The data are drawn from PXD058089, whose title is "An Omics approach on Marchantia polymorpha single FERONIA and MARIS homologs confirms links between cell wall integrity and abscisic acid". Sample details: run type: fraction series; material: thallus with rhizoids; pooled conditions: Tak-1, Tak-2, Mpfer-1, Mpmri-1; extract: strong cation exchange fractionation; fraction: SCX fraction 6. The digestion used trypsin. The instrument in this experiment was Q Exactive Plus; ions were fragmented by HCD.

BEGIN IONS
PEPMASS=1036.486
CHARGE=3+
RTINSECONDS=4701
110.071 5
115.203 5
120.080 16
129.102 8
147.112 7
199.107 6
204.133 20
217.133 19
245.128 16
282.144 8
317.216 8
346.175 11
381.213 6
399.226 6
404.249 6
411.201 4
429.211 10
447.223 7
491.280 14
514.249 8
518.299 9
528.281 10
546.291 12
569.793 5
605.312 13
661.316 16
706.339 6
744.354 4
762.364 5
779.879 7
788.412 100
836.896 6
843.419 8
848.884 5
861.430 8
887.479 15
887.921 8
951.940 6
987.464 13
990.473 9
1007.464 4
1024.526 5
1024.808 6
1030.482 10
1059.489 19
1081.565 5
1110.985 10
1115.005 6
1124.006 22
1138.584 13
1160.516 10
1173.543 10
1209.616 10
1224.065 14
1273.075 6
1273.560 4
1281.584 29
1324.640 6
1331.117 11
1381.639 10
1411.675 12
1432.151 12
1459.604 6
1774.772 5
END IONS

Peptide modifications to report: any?
Modifications to report: none.

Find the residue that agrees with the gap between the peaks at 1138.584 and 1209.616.
Gap 71.032: alanine (A), residue mass 71.037.

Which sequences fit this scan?
FPTTVDTVESQETNFSDAGGHVPAESSLGK
Certainty: almost certain, 98%

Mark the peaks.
[(147.112, "y1"), (204.133, "y2"), (317.216, "y3"), (404.249, "y4"), (491.280, "y5"), (788.412, "y8"), (887.479, "y9"), (1081.565, "y11"), (1138.584, "y12"), (569.793, "y12++"), (1209.616, "y13"), (605.312, "y13++"), (1324.640, "y14"), (1411.675, "y15"), (706.339, "y15++"), (779.879, "y16++"), (836.896, "y17++"), (951.940, "y19++"), (1059.489, "y21++"), (1124.006, "y22++"), (1173.543, "y23++"), (1224.065, "y24++"), (1281.584, "y25++"), (1331.117, "y26++"), (1381.639, "y27++"), (1432.151, "y28++"), (987.464, "y29+++"), (245.128, "b2"), (346.175, "b3"), (447.223, "b4"), (546.291, "b5"), (661.316, "b6"), (762.364, "b7"), (861.430, "b8"), (990.473, "b9"), (1110.985, "b21++"), (1160.516, "b22++"), (129.102, "y1-H2O"), (1007.464, "y20-NH3++"), (1115.005, "y22-H2O++"), (1273.075, "y25-NH3++"), (429.211, "b4-H2O"), (528.281, "b5-H2O"), (744.354, "b7-H2O"), (843.419, "b8-H2O"), (217.133, "a2"), (518.299, "a5"), (1030.482, "precursor-H2O+++"), (199.107, "internal PT"), (514.249, "internal PTTVD"), (110.071, "H immonium"), (120.080, "F immonium")]